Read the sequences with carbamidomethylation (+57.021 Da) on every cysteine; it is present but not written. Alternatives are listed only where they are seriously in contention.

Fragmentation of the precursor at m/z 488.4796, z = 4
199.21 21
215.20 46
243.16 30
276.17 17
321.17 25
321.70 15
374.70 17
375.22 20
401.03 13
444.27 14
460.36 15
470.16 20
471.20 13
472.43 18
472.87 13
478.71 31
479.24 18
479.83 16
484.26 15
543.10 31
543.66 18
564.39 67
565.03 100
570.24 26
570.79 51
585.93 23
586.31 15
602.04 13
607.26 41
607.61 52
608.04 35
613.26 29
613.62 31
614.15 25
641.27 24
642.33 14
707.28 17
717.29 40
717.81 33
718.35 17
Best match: LEQM(ox)PSKEDAVEHFM(ox)K - probable, 90%
PTMs: oxidation on M4 and oxidation on M15; Calculated monoisotopic mass: 1949.8863 Da; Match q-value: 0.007
Fragment annotation:
215.20,a2+
717.29,y12++
478.71,y12+++
243.16,b2+
707.28,y5+
276.17,y2-H2O+
374.70,y9+++
484.26,precursor-H2O++++

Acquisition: Species: Mus musculus. The digesting enzyme was trypsin. MS2 spectra: HCD, acquired on Orbitrap Fusion Lumos. Expect fragment mass errors of up to 0.5 m/z.